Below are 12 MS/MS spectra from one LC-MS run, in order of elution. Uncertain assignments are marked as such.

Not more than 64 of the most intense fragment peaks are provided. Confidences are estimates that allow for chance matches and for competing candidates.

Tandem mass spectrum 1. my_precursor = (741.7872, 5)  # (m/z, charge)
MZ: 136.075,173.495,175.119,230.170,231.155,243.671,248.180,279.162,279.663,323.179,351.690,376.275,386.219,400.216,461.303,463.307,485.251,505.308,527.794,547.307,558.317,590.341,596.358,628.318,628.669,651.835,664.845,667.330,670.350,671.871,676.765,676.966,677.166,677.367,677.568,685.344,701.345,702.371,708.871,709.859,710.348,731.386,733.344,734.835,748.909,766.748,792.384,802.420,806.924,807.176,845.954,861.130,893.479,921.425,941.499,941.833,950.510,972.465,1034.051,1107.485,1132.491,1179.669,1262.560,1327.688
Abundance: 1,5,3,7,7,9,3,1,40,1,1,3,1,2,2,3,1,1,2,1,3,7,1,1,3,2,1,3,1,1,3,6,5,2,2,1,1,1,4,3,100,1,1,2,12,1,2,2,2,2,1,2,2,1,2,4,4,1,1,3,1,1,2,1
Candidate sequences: not identified

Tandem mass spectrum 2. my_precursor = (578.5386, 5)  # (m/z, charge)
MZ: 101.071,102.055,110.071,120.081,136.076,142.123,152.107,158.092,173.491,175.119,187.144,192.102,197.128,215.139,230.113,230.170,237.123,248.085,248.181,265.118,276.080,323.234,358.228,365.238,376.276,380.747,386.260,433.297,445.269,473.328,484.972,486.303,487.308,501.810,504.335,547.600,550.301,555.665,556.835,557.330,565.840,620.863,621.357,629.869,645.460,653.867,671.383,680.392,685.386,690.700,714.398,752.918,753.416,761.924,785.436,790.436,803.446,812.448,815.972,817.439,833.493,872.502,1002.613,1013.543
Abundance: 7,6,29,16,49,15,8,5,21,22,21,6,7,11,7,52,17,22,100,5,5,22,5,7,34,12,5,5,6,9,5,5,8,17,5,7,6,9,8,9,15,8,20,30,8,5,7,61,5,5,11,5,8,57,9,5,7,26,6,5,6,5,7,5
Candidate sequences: unknown

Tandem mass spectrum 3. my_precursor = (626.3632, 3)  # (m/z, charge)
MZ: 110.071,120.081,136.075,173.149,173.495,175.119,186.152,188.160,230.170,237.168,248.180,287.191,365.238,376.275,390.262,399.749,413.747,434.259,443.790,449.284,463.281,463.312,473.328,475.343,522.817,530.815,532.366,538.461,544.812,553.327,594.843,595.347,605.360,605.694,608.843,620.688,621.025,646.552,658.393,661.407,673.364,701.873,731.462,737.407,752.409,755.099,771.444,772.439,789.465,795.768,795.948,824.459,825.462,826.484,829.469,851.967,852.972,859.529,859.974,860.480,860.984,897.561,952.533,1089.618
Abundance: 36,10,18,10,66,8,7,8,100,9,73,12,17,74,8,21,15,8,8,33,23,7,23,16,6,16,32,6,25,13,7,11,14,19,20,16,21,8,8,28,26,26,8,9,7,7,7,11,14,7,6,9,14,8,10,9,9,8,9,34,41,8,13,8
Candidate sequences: no confident match

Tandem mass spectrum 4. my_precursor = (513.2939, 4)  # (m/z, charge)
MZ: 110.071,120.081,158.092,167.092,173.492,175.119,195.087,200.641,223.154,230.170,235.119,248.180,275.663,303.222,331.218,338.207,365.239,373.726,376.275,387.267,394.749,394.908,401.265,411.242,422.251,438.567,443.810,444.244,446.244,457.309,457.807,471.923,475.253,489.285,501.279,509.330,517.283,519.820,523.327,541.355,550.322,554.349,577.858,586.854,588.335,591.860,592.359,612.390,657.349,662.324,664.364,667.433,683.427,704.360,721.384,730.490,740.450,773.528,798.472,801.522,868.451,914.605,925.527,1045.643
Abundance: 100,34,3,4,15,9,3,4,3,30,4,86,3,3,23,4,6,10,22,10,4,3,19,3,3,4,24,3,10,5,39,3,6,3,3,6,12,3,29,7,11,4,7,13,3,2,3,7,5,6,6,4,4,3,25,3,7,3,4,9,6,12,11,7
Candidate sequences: none found

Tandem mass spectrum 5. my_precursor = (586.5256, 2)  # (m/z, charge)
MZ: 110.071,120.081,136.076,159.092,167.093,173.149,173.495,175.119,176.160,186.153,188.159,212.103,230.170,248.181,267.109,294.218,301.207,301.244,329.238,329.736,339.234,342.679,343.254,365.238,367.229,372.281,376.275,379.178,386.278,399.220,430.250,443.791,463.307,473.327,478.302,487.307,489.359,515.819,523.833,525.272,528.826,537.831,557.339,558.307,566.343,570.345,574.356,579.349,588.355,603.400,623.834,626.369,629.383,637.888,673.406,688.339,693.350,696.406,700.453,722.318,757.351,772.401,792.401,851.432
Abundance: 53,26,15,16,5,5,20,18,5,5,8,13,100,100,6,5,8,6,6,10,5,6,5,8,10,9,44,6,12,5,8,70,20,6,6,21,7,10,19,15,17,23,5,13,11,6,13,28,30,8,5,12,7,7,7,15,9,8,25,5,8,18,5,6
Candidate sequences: no peptide assigned

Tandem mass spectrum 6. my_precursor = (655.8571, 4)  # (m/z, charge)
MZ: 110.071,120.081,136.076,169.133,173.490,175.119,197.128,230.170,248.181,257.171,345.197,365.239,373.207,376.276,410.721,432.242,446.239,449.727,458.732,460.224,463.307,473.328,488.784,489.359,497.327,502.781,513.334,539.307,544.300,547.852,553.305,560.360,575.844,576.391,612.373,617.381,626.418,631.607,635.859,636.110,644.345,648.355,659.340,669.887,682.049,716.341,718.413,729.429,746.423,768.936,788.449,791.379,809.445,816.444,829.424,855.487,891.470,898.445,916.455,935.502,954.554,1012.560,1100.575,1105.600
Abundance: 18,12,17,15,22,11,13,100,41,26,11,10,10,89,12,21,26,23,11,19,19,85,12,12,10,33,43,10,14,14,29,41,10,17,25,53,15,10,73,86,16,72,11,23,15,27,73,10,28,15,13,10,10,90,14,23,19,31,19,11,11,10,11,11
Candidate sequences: not identified
Some peaks fit a peptide that may have been co-isolated: [TMT6plex]-FVGDPAPVVNDIHK[TMT6plex] [z=3] - 376.276 is y1; 513.334 is y2; 626.418 is y3; 648.355 is b4; 816.444 is b6; 855.487 is y5; 954.554 is y6; 1012.560 is b8

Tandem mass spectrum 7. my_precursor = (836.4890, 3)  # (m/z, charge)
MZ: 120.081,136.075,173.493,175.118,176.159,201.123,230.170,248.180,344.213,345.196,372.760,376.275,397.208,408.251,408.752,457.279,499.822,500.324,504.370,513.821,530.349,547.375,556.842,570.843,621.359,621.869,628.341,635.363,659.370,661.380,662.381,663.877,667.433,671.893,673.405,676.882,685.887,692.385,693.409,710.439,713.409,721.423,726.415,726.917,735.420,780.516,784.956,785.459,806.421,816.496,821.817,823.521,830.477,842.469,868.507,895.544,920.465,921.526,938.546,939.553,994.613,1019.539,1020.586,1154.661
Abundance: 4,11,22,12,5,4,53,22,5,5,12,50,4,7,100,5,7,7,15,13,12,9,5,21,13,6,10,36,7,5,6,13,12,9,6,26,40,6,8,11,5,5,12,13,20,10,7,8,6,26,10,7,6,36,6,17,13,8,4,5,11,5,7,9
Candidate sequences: unassigned

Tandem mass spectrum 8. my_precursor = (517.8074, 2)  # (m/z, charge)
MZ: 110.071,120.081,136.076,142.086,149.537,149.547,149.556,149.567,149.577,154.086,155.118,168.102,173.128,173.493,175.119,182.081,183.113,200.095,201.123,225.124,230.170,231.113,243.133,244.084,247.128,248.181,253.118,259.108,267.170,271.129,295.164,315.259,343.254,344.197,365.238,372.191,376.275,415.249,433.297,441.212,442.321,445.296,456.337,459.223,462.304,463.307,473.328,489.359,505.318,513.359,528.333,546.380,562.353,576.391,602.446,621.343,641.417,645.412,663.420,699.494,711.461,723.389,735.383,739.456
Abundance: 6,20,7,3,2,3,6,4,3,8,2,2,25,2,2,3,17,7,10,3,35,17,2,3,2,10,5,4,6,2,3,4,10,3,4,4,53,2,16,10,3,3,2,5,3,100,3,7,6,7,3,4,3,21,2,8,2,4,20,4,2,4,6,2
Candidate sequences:
- [Acetyl]-MVVSSLK[TMT6plex], about even
Peak assignments: 230.170 is tag ion; 344.197 is a3; 372.191 is b3; 376.275 is y1; 441.212 is b4-H2O; 459.223 is b4; 489.359 is y2; 576.391 is y3; 645.412 is y4-H2O; 663.420 is y4

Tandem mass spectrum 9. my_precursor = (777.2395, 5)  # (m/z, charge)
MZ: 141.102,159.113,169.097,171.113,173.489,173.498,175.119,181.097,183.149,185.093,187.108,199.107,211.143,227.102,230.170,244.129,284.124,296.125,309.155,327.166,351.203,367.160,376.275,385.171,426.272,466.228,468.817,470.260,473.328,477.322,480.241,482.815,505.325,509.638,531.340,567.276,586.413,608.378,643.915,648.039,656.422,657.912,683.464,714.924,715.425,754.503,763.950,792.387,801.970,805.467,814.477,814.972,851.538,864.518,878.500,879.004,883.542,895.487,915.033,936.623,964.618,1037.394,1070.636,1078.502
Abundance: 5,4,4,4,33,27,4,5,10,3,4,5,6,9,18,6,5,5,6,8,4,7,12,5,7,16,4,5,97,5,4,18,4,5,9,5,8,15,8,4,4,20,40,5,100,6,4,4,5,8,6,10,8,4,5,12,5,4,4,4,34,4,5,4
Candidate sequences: no reliable match

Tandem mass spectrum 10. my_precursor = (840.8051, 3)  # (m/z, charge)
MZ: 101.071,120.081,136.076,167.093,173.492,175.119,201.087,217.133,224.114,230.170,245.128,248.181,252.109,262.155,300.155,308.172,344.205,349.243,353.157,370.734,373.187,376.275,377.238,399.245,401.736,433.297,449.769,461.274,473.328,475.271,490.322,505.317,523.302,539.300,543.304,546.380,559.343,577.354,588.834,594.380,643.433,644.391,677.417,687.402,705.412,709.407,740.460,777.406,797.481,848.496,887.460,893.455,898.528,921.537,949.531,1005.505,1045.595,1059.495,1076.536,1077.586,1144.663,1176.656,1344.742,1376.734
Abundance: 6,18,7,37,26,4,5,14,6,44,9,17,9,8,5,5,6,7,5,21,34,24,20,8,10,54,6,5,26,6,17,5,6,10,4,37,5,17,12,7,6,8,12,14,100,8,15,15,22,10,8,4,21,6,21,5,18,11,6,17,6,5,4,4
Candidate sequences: no reliable match

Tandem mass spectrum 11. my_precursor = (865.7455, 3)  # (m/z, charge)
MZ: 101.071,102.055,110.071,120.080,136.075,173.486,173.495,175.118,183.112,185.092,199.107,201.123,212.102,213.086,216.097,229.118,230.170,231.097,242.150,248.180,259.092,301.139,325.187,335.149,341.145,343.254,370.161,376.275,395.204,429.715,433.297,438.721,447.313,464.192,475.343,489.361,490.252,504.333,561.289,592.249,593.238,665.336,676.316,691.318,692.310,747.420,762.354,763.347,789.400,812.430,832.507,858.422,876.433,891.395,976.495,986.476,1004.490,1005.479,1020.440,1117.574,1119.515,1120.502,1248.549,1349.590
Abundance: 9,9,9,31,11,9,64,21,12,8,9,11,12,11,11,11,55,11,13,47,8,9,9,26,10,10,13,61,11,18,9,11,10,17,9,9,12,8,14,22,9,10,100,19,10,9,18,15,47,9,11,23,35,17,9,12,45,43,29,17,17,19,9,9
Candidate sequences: no confident match
Some peaks fit a peptide that may have been co-isolated: [TMT6plex]-MEADLSQLQTEVEEAVQEC[Carbamidomethyl]R [z=3] - 175.118 is y1; 335.149 is y2; 464.192 is y3; 490.252 is b2; 561.289 is b3; 592.249 is y4; 676.316 is b4; 691.318 is y5; 762.354 is y6; 789.400 is b5; 876.433 is b6; 891.395 is y7; 1004.490 is b7; 1020.440 is y8; 1117.574 is b8; 1119.515 is y9; 1248.549 is y10

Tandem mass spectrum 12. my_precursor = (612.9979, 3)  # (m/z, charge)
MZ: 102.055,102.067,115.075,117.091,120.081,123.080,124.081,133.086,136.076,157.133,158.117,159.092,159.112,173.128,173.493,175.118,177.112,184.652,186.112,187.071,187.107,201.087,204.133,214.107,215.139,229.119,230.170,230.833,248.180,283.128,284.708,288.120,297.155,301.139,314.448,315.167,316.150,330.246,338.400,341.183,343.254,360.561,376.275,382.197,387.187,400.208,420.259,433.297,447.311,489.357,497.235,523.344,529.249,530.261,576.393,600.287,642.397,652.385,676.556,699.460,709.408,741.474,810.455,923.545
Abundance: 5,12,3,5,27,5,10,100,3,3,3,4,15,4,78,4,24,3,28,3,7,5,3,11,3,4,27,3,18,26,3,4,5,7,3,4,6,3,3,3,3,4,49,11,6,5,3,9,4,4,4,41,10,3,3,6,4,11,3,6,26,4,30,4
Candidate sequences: unknown

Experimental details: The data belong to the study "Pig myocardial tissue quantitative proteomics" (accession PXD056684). organism=Sus scrofa domesticus. The study asks how low cumulative doses of doxorubicin affect the myocardium of pigs with pre-existing left ventricular pressure overload from aortic banding. Sixteen pigs were split into control, doxorubicin, banding and banding plus doxorubicin groups, and the heart tissue was analysed by TMT10plex quantitative proteomics, with groups mixed within each multiplex run. Myocardial proteins were digested with trypsin on 30K filters and labelled with TMT10plex. Peptides were separated on a 50 cm C18 nano-column with a 300 min gradient and analysed on an Orbitrap Fusion by DDA with HCD fragmentation. Sample conditions: strain: Large White; material: myocardial tissue. The proteins were cleaved with trypsin. The peptide ions were fragmented by HCD; the mass spectrometer was Orbitrap Fusion.